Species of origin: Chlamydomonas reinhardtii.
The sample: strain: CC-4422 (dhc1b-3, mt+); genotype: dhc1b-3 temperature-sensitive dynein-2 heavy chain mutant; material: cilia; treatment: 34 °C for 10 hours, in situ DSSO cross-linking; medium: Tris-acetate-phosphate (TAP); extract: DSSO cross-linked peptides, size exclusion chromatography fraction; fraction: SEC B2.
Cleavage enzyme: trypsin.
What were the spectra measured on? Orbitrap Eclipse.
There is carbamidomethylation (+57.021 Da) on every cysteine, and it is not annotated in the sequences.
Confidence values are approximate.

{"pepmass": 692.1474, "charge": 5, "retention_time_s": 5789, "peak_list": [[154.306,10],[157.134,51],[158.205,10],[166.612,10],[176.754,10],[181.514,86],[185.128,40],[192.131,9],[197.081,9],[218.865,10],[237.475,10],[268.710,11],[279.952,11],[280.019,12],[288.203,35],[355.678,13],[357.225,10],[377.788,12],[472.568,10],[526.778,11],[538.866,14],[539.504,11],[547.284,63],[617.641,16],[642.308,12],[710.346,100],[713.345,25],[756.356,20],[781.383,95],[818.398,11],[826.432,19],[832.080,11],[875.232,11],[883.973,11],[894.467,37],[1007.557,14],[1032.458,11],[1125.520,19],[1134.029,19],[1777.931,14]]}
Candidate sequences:
* AIAAAEDALQDSADSAVHAVEETLALLAYGSDLR [high]
Elemental formula: C148H238N40O55; Calculated monoisotopic mass: 3455.7056 Da; Intensity explained: 55%; Organism: Chlamydomonas reinhardtii
Interpreted peaks: y6 at 710.346; y7 at 781.383; y5 at 547.284; a2 at 157.134; b2 at 185.128; y8 at 894.467; y2 at 288.203; b8 at 713.345; b9 at 826.432; y9 at 1007.557; y6++ at 355.678; b7 at 642.308